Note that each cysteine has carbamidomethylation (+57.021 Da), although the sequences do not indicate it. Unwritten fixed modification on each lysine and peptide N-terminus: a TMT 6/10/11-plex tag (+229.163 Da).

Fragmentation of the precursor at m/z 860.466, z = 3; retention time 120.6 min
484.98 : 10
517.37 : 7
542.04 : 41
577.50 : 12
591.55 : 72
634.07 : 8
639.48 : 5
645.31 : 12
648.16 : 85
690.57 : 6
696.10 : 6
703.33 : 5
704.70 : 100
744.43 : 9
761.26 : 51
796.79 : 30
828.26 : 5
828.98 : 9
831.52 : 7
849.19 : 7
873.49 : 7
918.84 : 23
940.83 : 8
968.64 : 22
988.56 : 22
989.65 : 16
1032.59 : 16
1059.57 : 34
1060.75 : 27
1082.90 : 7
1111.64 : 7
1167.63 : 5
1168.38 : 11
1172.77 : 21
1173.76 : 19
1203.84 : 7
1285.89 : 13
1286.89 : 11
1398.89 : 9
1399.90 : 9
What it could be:
1) ALCEQHNVLLIADEVQTGIAR [99%]
PTMs: only the fixed ones; Elemental formula: C108[13C]4H188N31[15N]O35S; Theoretical neutral mass: 2578.3740 Da; Matched intensity: 86%; Cleavages seen: 15 of 20; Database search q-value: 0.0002; Protein: Ornithine aminotransferase (PAPYR_2291, A0ABQ8URU6); Species: Paratrimastix pyriformis; Neutral mass: 2578.376 Da; Order not shown by the fragments: A1-E4, G18-I19, A20-R21
Interpreted peaks: b10²⁺ 704.70; b9²⁺ 648.16; b8²⁺ 591.55; b11²⁺ 761.26; b7²⁺ 542.04; y10 1059.57; b12²⁺ 796.79; y10 iso1 1060.75; b14²⁺ 918.84; y9 988.56; b6 968.64; y11 1172.77; y11 iso1 1173.76; y9 iso1 989.65; y12 1285.89; y6 645.31; y12 iso1 1286.89; b6²⁺ 484.98; y7 744.43; y13 1398.89; y13 iso1 1399.90; b5 831.52; y5 517.37; y8 873.49; b17²⁺ 1082.90; b19²⁺ 1167.63; b4 703.33

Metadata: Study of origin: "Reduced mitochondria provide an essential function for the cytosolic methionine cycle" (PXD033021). Source organism: Paratrimastix pyriformis. Sample details: material: cells; tmt channels: differential centrifugation subcellular fractions (LOPIT). Protease: trypsin. Instrument: Orbitrap Fusion, CID. MS2 resolution: low (0.5 m/z tolerance).